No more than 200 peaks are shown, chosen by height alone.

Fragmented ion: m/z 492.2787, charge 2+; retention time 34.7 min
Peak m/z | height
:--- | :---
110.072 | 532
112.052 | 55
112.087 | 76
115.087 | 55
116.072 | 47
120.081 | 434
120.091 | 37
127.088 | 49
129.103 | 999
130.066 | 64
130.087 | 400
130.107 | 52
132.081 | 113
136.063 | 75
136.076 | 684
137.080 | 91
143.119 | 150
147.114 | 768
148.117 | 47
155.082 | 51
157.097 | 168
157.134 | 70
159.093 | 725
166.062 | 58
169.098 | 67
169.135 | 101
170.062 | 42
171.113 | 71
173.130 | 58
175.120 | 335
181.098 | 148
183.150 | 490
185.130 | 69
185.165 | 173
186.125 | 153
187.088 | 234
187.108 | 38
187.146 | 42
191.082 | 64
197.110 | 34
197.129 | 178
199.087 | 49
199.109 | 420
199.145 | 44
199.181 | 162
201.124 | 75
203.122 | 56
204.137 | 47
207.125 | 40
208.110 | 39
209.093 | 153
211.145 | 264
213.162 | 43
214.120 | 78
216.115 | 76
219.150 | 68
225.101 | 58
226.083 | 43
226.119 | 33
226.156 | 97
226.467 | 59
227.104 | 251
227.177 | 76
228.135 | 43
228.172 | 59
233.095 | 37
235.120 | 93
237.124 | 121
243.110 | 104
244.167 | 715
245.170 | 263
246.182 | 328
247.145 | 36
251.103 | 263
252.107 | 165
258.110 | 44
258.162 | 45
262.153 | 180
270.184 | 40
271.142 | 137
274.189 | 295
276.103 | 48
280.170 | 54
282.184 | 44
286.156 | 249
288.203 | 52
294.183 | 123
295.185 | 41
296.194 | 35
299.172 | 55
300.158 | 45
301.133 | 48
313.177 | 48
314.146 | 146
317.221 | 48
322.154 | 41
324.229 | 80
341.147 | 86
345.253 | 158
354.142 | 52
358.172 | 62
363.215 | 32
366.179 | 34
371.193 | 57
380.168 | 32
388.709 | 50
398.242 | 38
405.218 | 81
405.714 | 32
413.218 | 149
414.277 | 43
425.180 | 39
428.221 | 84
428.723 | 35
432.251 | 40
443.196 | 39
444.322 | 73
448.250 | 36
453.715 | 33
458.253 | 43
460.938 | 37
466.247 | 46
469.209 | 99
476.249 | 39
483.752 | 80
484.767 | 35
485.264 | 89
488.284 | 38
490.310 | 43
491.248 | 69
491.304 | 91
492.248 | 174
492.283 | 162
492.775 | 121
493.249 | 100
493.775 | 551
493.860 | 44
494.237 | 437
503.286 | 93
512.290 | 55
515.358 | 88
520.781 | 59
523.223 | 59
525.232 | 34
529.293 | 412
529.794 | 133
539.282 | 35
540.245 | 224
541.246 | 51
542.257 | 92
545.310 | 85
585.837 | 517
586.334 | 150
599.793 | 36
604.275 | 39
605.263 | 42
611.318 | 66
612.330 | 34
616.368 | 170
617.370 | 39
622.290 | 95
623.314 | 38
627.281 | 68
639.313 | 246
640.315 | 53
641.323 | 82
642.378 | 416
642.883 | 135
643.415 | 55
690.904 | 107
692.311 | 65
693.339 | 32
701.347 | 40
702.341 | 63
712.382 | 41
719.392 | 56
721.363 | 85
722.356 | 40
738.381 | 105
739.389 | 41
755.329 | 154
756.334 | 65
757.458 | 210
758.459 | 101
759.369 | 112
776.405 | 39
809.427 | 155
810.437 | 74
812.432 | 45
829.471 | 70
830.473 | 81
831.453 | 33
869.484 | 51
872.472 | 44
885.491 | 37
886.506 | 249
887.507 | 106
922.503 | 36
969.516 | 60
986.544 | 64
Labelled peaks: y1 = 147.114; y2 = 246.182; y3 = 345.253; y4 = 444.322; y5 = 515.358; y6 = 643.415; y7 = 757.458; y8 = 886.506; b2 = 227.104; b3 = 341.147; b4 = 469.209; b5 = 540.245; b6 = 639.313; b7 = 738.381; y1-18 = 129.103; y1-17 = 130.087; y2-18 = 228.172; y8-17 = 869.484; b2-18 = 209.093; b5-17 = 523.223; b6-17 = 622.290; b7-17 = 721.363; a2 = 199.109; a6 = 611.318; p^2 = 492.283; internal AVV = 270.184; internal QAV = 299.172; internal NQA = 314.146; internal QAVV = 398.242; internal NQAV = 413.218; y1-18 M+1 = 130.107; y1 M+1 = 148.117; b5 M+1 = 541.246; b6 M+1 = 640.315; b7 M+1 = 739.389; y7 M+1 = 758.459; y8 M+1 = 887.507
Leading candidate: PENQAVVVK [very high, 99%]
Formula: C43H74N12O14
Mass error: -1.9 ppm
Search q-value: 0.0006
Precursor neutral mass: 982.543 Da
Order not fixed by the main ion series: none

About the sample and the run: The proteins underwent trypsin digestion. Spectra were acquired by HCD fragmentation.